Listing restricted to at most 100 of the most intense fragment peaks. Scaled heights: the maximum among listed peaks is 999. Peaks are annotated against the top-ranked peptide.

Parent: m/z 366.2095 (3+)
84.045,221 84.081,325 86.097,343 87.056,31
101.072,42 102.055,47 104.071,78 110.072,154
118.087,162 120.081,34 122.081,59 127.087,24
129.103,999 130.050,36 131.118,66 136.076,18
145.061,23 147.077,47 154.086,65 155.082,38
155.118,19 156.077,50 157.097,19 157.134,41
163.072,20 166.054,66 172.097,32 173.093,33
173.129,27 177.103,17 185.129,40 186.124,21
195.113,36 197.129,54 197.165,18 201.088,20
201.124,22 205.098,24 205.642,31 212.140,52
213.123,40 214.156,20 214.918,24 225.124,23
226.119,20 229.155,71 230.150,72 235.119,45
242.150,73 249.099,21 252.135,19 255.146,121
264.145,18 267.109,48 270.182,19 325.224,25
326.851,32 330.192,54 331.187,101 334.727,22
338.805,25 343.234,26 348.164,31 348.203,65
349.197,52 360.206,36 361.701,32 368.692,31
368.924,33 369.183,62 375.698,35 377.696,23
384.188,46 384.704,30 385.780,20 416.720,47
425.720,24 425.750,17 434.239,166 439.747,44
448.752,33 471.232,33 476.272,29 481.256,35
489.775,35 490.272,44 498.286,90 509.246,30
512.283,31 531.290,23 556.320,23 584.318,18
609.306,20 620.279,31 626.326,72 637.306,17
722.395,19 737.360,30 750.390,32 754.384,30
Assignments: y1+ 118.09; y2+ 255.15; y3+ 384.19; y4+ 512.28; y5+ 626.33; y6+ 754.38; y6++ 377.70; y6+++ 252.14; y7++ 434.24; y8++ 498.29; b2+ 230.15; b3+ 343.23; b8++ 490.27; y5-NH3+ 609.31; y6-NH3+ 737.36; y6-H2O++ 368.69; y6-NH3++ 369.18; y7-NH3++ 425.72; y8-NH3++ 489.78; b2-H2O+ 212.14; b2-NH3+ 213.12; b3-H2O+ 325.22; prec-H2O+++ 360.21; int. NKEH 509.25; immonium E-H2O 84.05; immonium K-NH3 84.08; immonium L/I 86.10; immonium N 87.06; immonium Q 101.07; immonium E 102.06; immonium H 110.07
Leading candidate: TKLQNKEHV
Estimated probability: 0.99
Alternatives: none in contention
Modifications: none; Formula: C47H81N15O15; Calculated mass: 1095.6037 Da; Source protein: Large ribosomal subunit protein uL16 (RPL10, P27635); Protein positions: 140-148; Neutral mass: 1095.607 Da

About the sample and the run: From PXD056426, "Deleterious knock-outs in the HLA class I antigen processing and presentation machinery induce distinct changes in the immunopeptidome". Source species: Homo sapiens. Protease treatment was omitted before the peptides were measured. Instrument: Q Exactive HF (fragmentation by HCD).